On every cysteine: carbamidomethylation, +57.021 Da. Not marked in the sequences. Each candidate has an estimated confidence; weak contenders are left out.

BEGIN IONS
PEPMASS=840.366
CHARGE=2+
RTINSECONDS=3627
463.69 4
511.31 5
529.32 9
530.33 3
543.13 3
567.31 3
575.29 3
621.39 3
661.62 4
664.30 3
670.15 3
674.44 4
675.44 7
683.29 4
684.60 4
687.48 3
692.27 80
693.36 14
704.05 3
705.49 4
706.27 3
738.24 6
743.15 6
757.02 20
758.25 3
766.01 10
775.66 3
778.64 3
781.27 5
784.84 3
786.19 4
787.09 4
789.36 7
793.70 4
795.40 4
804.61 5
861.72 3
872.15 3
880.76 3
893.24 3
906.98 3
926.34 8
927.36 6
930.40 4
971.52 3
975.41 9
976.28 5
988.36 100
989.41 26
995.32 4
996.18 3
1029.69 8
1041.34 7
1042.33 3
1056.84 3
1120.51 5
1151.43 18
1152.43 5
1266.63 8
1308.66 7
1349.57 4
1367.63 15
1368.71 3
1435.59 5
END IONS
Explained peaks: 988.36 [y8], 692.27 [b6], 989.41 [y8 isotope], 757.02 [b13-H2O++], 1151.43 [y9], 1367.63 [b12], 693.36 [b6 isotope], 766.01 [b13++], 975.41 [b9], 529.32 [b5], 1266.63 [b11], 789.36 [b7], 976.28 [b9 isotope], 1152.43 [y9 isotope], 511.31 [b5-H2O], 1349.57 [b12-H2O], 674.44 [b6-H2O], 530.33 [b5 isotope], 1368.71 [b12 isotope], 664.30 [a6]
Rank 1: ADDKVYPGEQYTYM 99%
Modifications: none | Chemical formula: C75H106N16O26S | Bond coverage: 7 of 13 | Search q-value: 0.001 | Species: Homo sapiens | Observed mass: 1678.717 Da

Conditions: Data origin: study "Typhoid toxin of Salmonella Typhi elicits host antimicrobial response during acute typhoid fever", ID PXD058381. Source species: Homo sapiens. Digested with trypsin. Acquired on LTQ Orbitrap Elite with CID. MS2 resolution: low (0.5 m/z tolerance).